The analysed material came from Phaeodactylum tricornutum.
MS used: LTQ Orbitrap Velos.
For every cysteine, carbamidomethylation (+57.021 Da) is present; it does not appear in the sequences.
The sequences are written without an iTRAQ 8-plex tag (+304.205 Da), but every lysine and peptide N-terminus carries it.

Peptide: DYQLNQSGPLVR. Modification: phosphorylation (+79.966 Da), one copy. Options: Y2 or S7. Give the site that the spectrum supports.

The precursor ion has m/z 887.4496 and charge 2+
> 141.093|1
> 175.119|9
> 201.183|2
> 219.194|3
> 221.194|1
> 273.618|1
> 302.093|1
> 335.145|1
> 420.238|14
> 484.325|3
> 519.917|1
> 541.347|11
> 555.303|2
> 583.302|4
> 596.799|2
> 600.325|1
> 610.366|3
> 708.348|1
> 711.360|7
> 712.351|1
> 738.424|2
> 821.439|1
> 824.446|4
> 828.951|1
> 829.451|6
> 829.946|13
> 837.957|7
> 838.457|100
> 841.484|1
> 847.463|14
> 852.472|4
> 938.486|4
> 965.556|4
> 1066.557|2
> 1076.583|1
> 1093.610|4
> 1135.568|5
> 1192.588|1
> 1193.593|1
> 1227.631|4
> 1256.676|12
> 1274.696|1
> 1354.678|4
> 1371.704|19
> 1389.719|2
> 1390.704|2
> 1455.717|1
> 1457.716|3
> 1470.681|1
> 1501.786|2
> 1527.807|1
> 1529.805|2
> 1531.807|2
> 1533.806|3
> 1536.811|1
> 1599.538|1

Modification site S7, peptide DYQLNQS[Phospho]GPLVR. Looking at b2 at 583.302, b3 at 711.360 and b5 at 938.486, the match is with S7, not with Y2.

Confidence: 0.99
Fragment matches:
y1	175.119
y4	484.325
y5	541.347
y6	708.348
y11	1354.678
b1	420.238
b2	583.302
b3	711.360
b4	824.446
b5	938.486
b6	1066.557
y6-H3PO4	610.366
y7-H3PO4	738.424
y8-H3PO4	852.472
y9-H3PO4	965.556
y10-H3PO4	1093.610
y11-H3PO4	1256.676
b7-H3PO4	1135.568
b8-H3PO4	1192.588
b11-H3PO4	1501.786
a2	555.303
precursor-H3PO4++	838.457
b3 iso1	712.351
b8-H3PO4 iso1	1193.593